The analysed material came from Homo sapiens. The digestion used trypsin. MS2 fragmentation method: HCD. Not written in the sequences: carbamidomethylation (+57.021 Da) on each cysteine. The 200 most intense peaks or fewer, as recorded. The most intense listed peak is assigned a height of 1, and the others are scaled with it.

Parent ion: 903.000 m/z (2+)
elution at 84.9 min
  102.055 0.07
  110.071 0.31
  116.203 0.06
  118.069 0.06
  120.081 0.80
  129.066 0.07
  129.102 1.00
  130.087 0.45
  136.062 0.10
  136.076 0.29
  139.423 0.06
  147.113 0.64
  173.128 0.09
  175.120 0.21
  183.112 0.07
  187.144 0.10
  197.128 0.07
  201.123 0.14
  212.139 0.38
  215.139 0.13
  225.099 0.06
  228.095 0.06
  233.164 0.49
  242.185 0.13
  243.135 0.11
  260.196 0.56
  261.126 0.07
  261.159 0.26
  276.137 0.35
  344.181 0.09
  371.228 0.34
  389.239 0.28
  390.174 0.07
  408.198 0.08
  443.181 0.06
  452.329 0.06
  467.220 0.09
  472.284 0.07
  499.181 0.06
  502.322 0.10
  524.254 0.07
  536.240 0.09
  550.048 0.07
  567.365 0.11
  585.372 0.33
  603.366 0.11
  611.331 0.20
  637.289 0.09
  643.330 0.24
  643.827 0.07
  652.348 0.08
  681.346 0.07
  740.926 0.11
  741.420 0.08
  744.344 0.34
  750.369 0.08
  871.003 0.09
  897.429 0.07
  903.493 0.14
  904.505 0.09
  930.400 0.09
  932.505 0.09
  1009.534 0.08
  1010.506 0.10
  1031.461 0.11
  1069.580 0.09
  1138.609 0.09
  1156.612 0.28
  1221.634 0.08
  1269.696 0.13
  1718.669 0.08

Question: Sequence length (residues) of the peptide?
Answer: 15 residues.

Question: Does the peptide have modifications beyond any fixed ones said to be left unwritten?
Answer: Yes. Present: oxidation on M3.

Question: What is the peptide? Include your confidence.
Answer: FLM[Oxidation]KLSHETVTIELK (high, 99%)

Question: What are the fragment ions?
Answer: y1 (147.113) | y2 (260.196) | y3 (389.239) | y4 (502.322) | y5 (603.366) | y9 (1069.580) | y10 (1156.612) | y11 (1269.696) | b2 (261.159) | b3 (408.198) | b11++ (652.348) | y1-H2O (129.102) | y1-NH3 (130.087) | y2-H2O (242.185) | y3-H2O (371.228) | y5-H2O (585.372) | y10-H2O (1138.609) | b11-H2O++ (643.330) | a2 (233.164) | internal LS-CO (173.128) | internal LS-H2O (183.112) | internal TI-CO (187.144) | internal TI-H2O (197.128) | internal LS (201.123) | internal TI (215.139) | internal SH (225.099) | internal IE (243.135) | internal LM[Oxidation] (261.126) | internal M[Oxidation]K (276.137) | internal TIE (344.181) | internal LSHE (467.220) | Imm-E (102.055) | Imm-H (110.071) | Imm-F (120.081) | b11-H2O++ isotope (643.827)